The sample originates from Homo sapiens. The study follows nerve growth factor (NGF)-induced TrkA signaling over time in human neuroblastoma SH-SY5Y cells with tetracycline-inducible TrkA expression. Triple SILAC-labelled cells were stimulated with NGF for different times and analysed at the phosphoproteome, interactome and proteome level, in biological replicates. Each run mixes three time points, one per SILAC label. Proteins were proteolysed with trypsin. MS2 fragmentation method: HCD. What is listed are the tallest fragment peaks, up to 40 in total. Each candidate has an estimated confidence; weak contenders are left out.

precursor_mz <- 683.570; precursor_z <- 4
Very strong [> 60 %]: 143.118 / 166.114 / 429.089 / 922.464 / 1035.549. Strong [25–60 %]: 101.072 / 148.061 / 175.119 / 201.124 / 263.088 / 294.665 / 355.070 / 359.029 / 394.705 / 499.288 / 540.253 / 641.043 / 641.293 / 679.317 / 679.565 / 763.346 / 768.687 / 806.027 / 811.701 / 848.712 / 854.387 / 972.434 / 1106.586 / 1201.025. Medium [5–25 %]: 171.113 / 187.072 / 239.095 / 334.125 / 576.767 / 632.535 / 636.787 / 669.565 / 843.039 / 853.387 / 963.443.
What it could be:
  GLQEAAEERESAREEEEAEQERR (good, 90%)
Calculated mass: 2730.2441 Da | Backbone bonds with an ion: 8 of 22 | Protein match: Neurosecretory protein VGF (VGF, O15240) | Protein's organism: Homo sapiens | Observed mass: 2730.251 Da
Explained peaks:
imm Q	101.072
a2	143.118
y2^2	166.114
b2	171.113
y1	175.119
y4^2	294.665
y6^2	394.705
y13^3	540.253
y21^4	641.043
y21^4 13C	641.293
parent-NH3^4	679.317
parent-NH3^4 13C	679.565
y19^3	768.687
y20^3	811.701
y21^3	854.387
b17^2	972.434
b21^2	1201.025